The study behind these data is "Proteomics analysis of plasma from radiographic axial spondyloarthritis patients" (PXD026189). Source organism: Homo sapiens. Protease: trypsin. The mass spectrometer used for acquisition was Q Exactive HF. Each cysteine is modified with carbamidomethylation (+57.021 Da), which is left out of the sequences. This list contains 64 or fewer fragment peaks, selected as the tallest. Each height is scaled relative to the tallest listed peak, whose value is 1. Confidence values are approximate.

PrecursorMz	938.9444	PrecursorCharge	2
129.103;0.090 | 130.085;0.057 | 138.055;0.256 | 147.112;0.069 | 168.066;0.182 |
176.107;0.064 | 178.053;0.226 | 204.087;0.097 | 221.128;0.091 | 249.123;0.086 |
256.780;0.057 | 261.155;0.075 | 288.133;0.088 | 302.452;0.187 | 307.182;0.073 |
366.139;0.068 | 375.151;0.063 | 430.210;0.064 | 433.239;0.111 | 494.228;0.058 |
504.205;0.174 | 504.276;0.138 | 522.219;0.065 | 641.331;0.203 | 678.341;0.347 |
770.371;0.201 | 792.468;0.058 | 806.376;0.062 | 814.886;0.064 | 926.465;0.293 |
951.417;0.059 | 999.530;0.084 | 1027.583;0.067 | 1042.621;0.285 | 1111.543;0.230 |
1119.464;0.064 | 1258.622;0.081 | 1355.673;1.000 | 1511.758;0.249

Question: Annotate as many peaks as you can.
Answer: y1 +K at 147.112; y2 +N at 261.155; y4 +TA at 433.239; y5 +A at 504.276; y6 +H at 641.331; y7 +E at 770.371; y9 +GV at 926.465; y11 +GQ at 1111.543; y12 +F at 1258.622; y13 +P at 1355.673; y13²⁺ at 678.341; y16²⁺ +GSQ(deam) at 814.886; b2 +FT at 249.123; b5 +GSQ(deam) at 522.219; b9 at 951.417; y1-H2O at 129.103; y1-NH3 at 130.085; y16-NH3²⁺ at 806.376; b3-H2O at 288.133; b5-H2O at 504.205; a2 at 221.128; TGSQ(deam) internal at 375.151; PFGQ internal at 430.210

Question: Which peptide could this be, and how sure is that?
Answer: FTGSQ(deam)PFGQGVEHATANK
How sure: highly likely, 95%

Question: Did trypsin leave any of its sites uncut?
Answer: The peptide contains none.

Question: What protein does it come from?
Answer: Thrombospondin-1 (THBS1, P07996), residues 624 to 641.

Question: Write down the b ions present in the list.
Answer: b2, b5 and b9.

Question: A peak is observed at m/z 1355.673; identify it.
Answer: m/z 1355.673 represents y13, namely the last 13 residues (PFGQGVEHATANK), charge 1+.